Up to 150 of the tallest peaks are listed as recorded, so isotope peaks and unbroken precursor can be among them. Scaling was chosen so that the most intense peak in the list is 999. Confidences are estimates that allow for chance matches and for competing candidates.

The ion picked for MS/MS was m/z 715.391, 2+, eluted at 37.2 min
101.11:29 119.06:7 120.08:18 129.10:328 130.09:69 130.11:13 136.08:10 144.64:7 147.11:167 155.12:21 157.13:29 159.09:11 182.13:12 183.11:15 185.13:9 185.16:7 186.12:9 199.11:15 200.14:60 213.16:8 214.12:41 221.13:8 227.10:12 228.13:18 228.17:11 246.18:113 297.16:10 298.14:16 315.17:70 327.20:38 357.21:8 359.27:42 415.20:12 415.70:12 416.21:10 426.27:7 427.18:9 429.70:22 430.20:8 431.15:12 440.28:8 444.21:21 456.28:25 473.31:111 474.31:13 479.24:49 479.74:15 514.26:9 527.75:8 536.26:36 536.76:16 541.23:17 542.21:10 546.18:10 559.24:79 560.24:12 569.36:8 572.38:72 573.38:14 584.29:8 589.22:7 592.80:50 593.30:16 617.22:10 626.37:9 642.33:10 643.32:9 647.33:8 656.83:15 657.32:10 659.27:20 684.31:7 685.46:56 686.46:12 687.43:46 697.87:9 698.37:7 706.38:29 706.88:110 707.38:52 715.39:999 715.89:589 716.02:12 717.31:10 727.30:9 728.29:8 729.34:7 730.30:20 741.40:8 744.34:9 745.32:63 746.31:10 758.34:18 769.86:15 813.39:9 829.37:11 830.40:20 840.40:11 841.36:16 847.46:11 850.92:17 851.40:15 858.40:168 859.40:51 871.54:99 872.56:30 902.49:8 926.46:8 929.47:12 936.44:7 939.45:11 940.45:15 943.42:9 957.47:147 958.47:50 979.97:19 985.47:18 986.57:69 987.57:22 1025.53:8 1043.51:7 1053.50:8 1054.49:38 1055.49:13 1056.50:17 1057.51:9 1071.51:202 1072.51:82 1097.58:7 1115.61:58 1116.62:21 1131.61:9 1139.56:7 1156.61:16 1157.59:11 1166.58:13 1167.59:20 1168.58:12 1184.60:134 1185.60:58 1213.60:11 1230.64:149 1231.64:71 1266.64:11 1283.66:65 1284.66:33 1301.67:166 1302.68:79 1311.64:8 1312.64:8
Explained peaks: y1 (147.11); y2 (246.18); y3 (359.27); y4 (473.31); y5 (572.38); y6 (685.46); y7 (871.54); y8 (986.57); y9 (1115.61); y10 (1230.64); y11 (1301.67); b2 (200.14); b3 (315.17); b4 (444.21); b5 (559.24); b6 (745.32); b7 (858.40); b7 2+ (429.70); b8 (957.47); b8 2+ (479.24); b9 (1071.51); b9 2+ (536.26); b10 (1184.60); b10 2+ (592.80); b11 (1283.66); b11 2+ (642.33); y1-H2O (129.10); y1-NH3 (130.09); y2-H2O (228.17); y4-NH3 (456.28); y10-NH3 (1213.60); b2-H2O (182.13); b2-NH3 (183.11); b3-H2O (297.16); b3-NH3 (298.14); b4-NH3 (427.18); b5-H2O (541.23); b5-NH3 (542.21); b6-H2O (727.30); b6-NH3 (728.29); b8-NH3 (940.45); b9-H2O (1053.50); b9-NH3 (1054.49); b9-NH3 2+ (527.75); b10-H2O (1166.58); b10-NH3 2+ (584.29); b11-NH3 (1266.64); a1 (101.11); a7 (830.40); a8 (929.47); a9 (1043.51); a10 (1156.61); parent-H2O 2+ (706.38); parent-NH3 2+ (706.88); parent 2+ (715.39); int LV-CO (185.16); int VN-CO (186.12); int LV (213.16); int VN (214.12); int NL (228.13); int LVN (327.20); int DWL (415.20); Imm-W (159.09); y1-H2O iso1 (130.11); b7 2+ iso1 (430.20); y4 iso1 (474.31); b8 2+ iso1 (479.74); b9 2+ iso1 (536.76); b5 iso1 (560.24); y5 iso1 (573.38); b10 2+ iso1 (593.30); parent-NH3 2+ iso1 (707.38); parent 2+ iso1 (715.89); b6 iso1 (746.31); b7 iso1 (859.40); b8 iso1 (958.47); y8 iso1 (987.57); b9-NH3 iso1 (1055.49); b9-NH3 iso2 (1056.50); b9-NH3 iso3 (1057.51); b9 iso1 (1072.51); y9 iso1 (1116.62); b10 iso1 (1185.60); y10 iso1 (1231.64); b11 iso1 (1284.66); y11 iso1 (1302.68)
First choice: KADEDWLVNLVK (confidence 0.99)
Matched intensity: 88%; Cleavages seen: 11 of 11; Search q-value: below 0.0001; Neutral mass: 1428.767 Da

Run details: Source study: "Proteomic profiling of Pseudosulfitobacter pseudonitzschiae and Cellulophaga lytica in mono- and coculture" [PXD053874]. Organisms in this study: Cellulophaga lytica and Pseudosulfitobacter pseudonitzschiae. Sample conditions: material: cells from agar colonies; medium: RMAR agar (1.2% agar). enzyme=trypsin. Mass spectrometer Orbitrap Exploris 480, fragmentation HCD.